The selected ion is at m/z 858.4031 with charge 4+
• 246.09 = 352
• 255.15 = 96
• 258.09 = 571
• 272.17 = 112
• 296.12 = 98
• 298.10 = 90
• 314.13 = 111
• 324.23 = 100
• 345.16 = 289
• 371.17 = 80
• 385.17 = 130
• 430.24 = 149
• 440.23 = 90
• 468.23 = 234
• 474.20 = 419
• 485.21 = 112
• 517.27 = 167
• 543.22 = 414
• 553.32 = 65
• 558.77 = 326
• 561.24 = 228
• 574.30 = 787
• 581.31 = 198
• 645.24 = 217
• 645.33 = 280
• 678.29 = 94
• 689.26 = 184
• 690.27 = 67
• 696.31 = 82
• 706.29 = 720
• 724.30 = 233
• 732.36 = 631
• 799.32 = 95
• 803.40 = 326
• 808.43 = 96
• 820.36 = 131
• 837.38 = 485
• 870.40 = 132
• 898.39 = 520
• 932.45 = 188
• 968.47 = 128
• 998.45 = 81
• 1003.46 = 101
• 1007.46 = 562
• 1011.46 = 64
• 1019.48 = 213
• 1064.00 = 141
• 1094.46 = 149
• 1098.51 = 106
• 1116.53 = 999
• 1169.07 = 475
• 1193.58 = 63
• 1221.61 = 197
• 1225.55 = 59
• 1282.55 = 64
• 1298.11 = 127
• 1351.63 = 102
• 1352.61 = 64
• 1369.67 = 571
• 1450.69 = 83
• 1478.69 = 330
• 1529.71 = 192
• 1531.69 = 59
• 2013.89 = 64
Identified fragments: 246.09 is b2, 255.15 is y2-17, 258.09 is PC[+57.0215] internal, 272.17 is y2, 296.12 is PSE-18 internal, 298.10 is HC[+57.0215] internal, 314.13 is PSE internal, 324.23 is PLL internal, 345.16 is b3, 371.17 is LPC[+57.0215] internal, 385.17 is PSEA internal, 430.24 is y4, 468.23 is LPC[+57.0215]P internal, 474.20 is b4, 485.21 is PSYH internal, 517.27 is y5, 543.22 is b5-18, 558.77 is y12(2+), 561.24 is b5, 574.30 is y6, 581.31 is PC[+57.0215]PLL internal, 645.24 is PSYHC[+57.0215] internal, 645.33 is y7, 696.31 is a6, 706.29 is b6-18, 724.30 is b6, 732.36 is y8, 803.40 is y9, 837.38 is b7, 932.45 is y10, 998.45 is y20-18(2+), 1007.46 is y20(2+), 1019.48 is y11, 1064.00 is y21(2+), 1094.46 is b9, 1098.51 is y12-18, 1116.53 is y12, 1169.07 is y23(2+), 1369.67 is y15, 1529.71 is y16
ID: [+57.0215]-MGVESYLPC[+57.0215]PLLPSYHC[+57.0215]PGVPSEASAGSGTPR
Probability: 0.70
Alternative assignments: none found
Precursor neutral mass: 3429.583 Da

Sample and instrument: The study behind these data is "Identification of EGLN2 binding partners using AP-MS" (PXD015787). The sample was obtained from Homo sapiens. Experimental condition: material: cell lysate GST pull-down; extract: GST affinity purification, tryptic peptides. Digestion was done with trypsin. Spectra were acquired by HCD fragmentation; the instrument was Q Exactive.